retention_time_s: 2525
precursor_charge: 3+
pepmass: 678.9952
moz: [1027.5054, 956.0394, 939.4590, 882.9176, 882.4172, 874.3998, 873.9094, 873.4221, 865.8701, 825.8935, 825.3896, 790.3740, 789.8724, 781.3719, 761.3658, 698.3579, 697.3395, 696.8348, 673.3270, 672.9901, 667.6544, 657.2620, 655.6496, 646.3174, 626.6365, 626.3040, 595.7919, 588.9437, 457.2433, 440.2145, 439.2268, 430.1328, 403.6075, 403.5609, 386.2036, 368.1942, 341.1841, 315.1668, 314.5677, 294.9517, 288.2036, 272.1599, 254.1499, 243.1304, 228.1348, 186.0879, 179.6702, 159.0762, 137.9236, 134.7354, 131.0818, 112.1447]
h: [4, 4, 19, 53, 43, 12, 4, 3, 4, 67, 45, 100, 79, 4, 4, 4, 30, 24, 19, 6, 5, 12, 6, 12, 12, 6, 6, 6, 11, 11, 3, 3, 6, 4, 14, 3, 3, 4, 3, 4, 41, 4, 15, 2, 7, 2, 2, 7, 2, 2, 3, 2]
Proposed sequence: ASLNAGETTYSLEHASDLR, probability 99%
Mods: none
Molecular formula: C85H135N25O33
Calculated mass: 2033.9654 Da
Explained intensity: 89%
Bond coverage: 11 of 18
Precursor neutral mass: 2033.964 Da
Stretches of unproven order: A1-S2, S11-E13, H14-D17, L18-R19
Fragment ions:
790.3740  y14^2+ M+1
789.8724  y14^2+
825.8935  y15^2+ M+1
882.9176  y16^2+ M+1
825.3896  y15^2+
882.4172  y16^2+
288.2036  y2
697.3395  y12^2+ M+1
696.8348  y12^2+
673.3270  precursor-NH3^3+
254.1499  b3-H2O
386.2036  b4
874.3998  b17^2+
646.3174  y11^2+
626.6365  y17^3+ M+1
457.2433  b5
440.2145  b5-NH3
228.1348  internal-LN
159.0762  b2
626.3040  y17^3+
595.7919  y10^2+
672.9901  precursor-H2O^3+
781.3719  y14-NH3^2+
1027.5054  y9
698.3579  y6
761.3658  y13^2+
865.8701  b17-NH3^2+
272.1599  b3
873.9094  y16-NH3^2+
315.1668  internal-SLN
873.4221  y16-H2O^2+
368.1942  b4-H2O
131.0818  a2
439.2268  b5-H2O
186.0879  internal-NA

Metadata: Biological source: Homo sapiens. Fragmentation: HCD.